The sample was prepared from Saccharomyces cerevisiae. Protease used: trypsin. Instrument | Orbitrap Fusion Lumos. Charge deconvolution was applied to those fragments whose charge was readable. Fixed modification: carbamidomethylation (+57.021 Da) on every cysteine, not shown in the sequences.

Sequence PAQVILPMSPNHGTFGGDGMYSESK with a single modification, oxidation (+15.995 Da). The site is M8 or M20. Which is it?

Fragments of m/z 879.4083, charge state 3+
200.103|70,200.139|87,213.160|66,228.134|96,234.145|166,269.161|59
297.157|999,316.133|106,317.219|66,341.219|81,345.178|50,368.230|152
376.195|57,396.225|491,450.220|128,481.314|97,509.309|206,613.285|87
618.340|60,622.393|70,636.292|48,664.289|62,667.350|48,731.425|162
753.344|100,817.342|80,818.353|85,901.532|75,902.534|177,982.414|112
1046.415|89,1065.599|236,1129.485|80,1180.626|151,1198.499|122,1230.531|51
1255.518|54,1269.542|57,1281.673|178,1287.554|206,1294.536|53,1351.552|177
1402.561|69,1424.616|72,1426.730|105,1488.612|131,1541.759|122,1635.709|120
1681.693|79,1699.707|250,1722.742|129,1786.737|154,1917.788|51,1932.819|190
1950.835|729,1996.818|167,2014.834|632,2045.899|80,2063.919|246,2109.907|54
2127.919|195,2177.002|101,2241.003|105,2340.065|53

With the modification on M20 there is a fit to y13+ at 1351.552, y16+ at 1699.707 and y17+ at 1786.737; with it on M8 there is not. The site turns out to be M20: PAQVILPMSPNHGTFGGDGM[+15.9949]YSESK.

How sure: 99%
Marked peaks: 234.15 = y2+, 450.22 = y4+, 613.29 = y5+, 817.34 = y7+, 1046.42 = y10+, 1294.54 = y12+, 1351.55 = y13+, 1488.61 = y14+, 1699.71 = y16+, 1786.74 = y17+, 1917.79 = y18+, 2014.83 = y19+, 2127.92 = y20+, 2241.00 = y21+, 2340.07 = y22+, 297.16 = b3+, 396.23 = b4+, 509.31 = b5+, 622.39 = b6+, 345.18 = y3-H2O+, 753.34 = y7-CH4SO+, 982.41 = y10-CH4SO+, 1129.49 = y11-CH4SO+, 1230.53 = y12-CH4SO+, 1287.55 = y13-CH4SO+, 1424.62 = y14-CH4SO+, 1635.71 = y16-CH4SO+, 1681.69 = y16-H2O+, 1722.74 = y17-CH4SO+, 1950.84 = y19-CH4SO+, 1996.82 = y19-H2O+, 2063.92 = y20-CH4SO+, 2109.91 = y20-H2O+, 2177.00 = y21-CH4SO+, 1426.73 = b14-NH3+, 269.16 = a3+, 368.23 = a4+, 481.31 = a5+, 200.10 = int(AQ), 200.14 = int(QV-CO), 213.16 = int(VI), 228.13 = int(QV), 316.13 = int(PMS), 341.22 = int(QVI), 664.29 = int(PMSPNH), 818.35 = y7+ isotope